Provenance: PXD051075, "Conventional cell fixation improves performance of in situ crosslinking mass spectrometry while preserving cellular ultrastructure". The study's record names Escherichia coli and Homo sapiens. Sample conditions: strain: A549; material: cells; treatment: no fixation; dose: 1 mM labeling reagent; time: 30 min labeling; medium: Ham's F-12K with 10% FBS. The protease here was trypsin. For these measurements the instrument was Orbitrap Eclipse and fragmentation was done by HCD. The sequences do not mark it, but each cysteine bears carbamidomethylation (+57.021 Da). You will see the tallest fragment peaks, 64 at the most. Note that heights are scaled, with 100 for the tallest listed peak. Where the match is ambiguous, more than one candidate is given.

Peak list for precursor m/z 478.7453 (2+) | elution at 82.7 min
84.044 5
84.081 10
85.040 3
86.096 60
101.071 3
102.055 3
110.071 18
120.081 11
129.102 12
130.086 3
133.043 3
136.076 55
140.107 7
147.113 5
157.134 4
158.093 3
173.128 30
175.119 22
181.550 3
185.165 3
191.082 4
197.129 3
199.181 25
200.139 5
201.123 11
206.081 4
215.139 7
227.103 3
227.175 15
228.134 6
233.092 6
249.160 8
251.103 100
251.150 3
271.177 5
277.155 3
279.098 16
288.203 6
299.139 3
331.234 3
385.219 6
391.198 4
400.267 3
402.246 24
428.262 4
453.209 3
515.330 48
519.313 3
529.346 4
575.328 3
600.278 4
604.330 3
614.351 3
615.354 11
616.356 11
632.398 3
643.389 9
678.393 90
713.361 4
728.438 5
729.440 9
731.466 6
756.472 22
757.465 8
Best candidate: DYYINIR
Posterior probability: 99%
Close rivals: none found
Calculated monoisotopic mass: 955.4763 Da; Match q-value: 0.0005; Observed mass: 955.476 Da
Assigned peaks:
86.096,immonium L/I
136.076,immonium Y
158.093,y1-NH3
175.119,y1
200.139,int. IN-CO
228.134,int. IN
249.160,int. YI-CO
251.103,a2
271.177,y2-NH3
277.155,int. YI
279.098,b2
288.203,y2
385.219,y3-NH3
391.198,int. YIN
402.246,y3
515.330,y4
678.393,y5